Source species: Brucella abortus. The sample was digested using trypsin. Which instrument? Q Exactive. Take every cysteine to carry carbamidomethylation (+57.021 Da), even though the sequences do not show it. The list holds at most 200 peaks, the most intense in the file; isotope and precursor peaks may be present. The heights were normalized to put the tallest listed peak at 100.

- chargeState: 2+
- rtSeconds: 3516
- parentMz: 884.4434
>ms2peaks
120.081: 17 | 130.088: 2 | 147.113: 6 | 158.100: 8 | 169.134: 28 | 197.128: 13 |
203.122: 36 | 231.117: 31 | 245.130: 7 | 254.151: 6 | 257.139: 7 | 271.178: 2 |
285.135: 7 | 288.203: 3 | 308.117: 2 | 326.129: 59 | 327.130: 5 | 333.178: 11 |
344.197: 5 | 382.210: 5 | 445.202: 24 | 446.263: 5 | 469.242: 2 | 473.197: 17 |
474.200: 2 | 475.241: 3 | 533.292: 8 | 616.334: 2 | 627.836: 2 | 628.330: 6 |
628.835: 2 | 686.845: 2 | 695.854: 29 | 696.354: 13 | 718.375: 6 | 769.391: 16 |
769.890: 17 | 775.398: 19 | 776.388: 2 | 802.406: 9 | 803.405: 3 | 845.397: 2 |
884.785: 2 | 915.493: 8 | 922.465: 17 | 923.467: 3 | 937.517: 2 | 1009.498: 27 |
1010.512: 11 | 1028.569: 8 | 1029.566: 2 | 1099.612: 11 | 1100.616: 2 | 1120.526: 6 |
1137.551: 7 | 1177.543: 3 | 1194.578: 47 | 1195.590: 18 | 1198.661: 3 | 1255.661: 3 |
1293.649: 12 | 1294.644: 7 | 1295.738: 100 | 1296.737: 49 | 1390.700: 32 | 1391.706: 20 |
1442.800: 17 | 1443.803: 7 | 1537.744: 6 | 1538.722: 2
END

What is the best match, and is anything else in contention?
{"MVFPVGQSFGGQSLGEK": 0.99}

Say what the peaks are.
120.081: immonium F, 130.088: y1-NH3, 147.113: y1, 169.134: internal PV-CO, 197.128: internal PV, 203.122: a2, 231.117: b2, 245.130: internal FP, 254.151: internal PVG, 333.178: y3, 344.197: internal VFP, 382.210: internal PVGQ, 446.263: y4, 469.242: internal PVGQS, 475.241: b4, 533.292: y5, 686.845: y14-H2O++, 695.854: y14++, 696.354: y14++ isotope, 718.375: y7, 769.391: y15++, 769.890: y15++ isotope, 775.398: y8, 922.465: y9, 923.467: y9 isotope, 1009.498: y10, 1120.526: y11-NH3, 1137.551: y11, 1177.543: y12-NH3, 1194.578: y12, 1195.590: y12 isotope, 1293.649: y13, 1294.644: y13 isotope, 1390.700: y14, 1391.706: y14 isotope
Probably mixed in: MGHFPVALIGEQAELR (2+, m/z 884.47): 288.203: y2, 326.129: b3, 473.197: b4, 802.406: y7, 915.493: y8, 1099.612: y10, 1295.738: y12, 1442.800: y13